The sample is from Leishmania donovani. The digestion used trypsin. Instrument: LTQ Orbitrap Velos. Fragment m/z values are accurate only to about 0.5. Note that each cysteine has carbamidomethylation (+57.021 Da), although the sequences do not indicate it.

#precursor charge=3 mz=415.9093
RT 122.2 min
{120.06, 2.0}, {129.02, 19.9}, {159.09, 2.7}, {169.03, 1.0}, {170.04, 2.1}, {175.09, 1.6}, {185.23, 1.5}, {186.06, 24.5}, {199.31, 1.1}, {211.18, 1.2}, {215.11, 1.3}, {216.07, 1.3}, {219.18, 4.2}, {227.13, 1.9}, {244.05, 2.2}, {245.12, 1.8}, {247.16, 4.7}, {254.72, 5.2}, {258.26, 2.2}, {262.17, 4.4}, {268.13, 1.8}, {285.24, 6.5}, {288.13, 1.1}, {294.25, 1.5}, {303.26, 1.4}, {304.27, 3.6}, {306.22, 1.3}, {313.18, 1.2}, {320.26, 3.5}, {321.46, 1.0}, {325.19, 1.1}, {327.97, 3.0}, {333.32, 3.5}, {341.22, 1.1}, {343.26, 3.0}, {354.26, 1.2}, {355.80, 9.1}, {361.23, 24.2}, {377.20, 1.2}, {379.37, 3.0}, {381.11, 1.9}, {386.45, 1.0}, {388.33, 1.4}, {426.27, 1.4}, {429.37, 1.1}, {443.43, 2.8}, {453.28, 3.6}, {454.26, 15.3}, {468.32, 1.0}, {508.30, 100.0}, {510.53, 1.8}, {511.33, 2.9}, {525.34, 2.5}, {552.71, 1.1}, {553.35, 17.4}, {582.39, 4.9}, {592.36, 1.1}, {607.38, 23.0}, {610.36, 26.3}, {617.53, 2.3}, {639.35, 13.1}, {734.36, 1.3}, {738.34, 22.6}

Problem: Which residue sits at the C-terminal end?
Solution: Lysine, symbol K.

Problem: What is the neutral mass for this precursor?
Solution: 1244.706 Da, found by subtracting 1.00728 from the m/z and multiplying the difference by 3.

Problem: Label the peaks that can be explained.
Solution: 262.17 (y2); 361.23 (y3); 508.30 (y4); 254.72 (y4++); 607.38 (y5); 304.27 (y5++); 186.06 (b2); 453.28 (b5); 639.35 (b6); 320.26 (b6++); 738.34 (b7); 443.43 (b8++); 129.02 (y1-H2O); 244.05 (y2-H2O); 343.26 (y3-H2O); 159.09 (imm. W)

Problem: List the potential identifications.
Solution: GKPLGWVFVDK (very strong)